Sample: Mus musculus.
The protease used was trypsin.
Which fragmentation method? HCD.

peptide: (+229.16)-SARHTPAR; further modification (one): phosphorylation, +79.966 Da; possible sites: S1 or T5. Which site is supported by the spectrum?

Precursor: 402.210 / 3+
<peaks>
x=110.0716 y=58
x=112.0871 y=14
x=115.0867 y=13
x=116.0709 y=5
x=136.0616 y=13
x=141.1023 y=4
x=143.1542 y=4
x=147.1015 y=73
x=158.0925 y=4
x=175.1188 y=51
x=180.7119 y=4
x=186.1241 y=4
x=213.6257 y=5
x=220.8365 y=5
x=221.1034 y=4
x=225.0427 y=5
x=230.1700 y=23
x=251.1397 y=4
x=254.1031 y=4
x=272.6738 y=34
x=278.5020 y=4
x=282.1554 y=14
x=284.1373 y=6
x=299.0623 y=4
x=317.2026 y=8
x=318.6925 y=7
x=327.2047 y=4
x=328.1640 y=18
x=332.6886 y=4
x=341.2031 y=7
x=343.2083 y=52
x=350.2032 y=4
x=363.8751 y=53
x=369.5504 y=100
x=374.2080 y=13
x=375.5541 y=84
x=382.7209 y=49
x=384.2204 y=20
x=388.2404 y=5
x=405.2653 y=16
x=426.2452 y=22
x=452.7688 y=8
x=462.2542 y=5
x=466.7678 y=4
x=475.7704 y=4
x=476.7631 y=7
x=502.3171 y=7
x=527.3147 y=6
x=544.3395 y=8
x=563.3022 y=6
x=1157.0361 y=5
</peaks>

T5 fits b3++ at 272.6738, b1 at 317.2026 and b3 at 544.3395; the alternative, S1, fails to. Site = T5; peptide = (+229.16)-SARHT(+79.97)PAR.

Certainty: almost certain
Fragment ions: 110.0716 is Imm-H; 112.0871 is Imm-R-NH3; 158.0925 is y1-NH3; 175.1188 is y1; 213.6257 is y4-H3PO4++; 230.1700 is intact tag; 254.1031 is y4-NH3++; 272.6738 is b3++; 282.1554 is y5-H3PO4++; 317.2026 is b1; 332.6886 is b4-NH3++; 341.2031 is b4++; 343.2083 is y3; 369.5504 is prec-H3PO4+++; 382.7209 is b5-H3PO4++; 388.2404 is b2; 426.2452 is y4-H3PO4; 466.7678 is b7-H3PO4++; 527.3147 is b3-NH3; 544.3395 is b3; 563.3022 is y5-H3PO4